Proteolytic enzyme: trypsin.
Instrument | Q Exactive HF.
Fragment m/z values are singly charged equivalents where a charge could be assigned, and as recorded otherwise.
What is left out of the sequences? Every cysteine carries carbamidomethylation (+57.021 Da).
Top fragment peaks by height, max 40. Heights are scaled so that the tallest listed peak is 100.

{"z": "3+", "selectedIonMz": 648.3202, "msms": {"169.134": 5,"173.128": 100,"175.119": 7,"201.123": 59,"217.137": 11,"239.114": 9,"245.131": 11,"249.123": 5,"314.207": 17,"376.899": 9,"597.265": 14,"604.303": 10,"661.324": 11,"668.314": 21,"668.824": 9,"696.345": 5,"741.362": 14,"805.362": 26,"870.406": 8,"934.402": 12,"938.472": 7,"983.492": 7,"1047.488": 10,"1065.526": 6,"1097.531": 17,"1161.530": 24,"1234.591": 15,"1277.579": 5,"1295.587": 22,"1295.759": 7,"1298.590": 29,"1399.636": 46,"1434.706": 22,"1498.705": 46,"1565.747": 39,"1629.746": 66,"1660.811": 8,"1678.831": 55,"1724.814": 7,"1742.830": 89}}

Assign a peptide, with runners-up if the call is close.
TVIMVTHNLEHASM(ox)STR, 99%

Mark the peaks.
173.128 → a2
1742.830 → y15
1629.746 → y14
201.123 → b2
1678.831 → y15-CH4SO
1498.705 → y13
1399.636 → y12
1565.747 → y14-CH4SO
1298.590 → y11
805.362 → y7
1161.530 → y10
1434.706 → y13-CH4SO
314.207 → b3
1097.531 → y10-CH4SO
1234.591 → y11-CH4SO
597.265 → y5
741.362 → y7-CH4SO
934.402 → y8
245.131 → int IM
217.137 → int IM-CO
1047.488 → y9
604.303 → y6-CH4SO
239.114 → int TH
870.406 → y8-CH4SO
983.492 → y9-CH4SO
175.119 → y1
1724.814 → y15-H2O

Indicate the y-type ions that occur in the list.
y1, y5, y7, y8, y9, y10, y11, y12, y13, y14 and y15.

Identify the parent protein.
Uncharacterized ABC transporter ATP-binding protein TM_0352 (NCAV_1627, A0A2K5AT18), residues 204 to 220.

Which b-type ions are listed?
b2 and b3.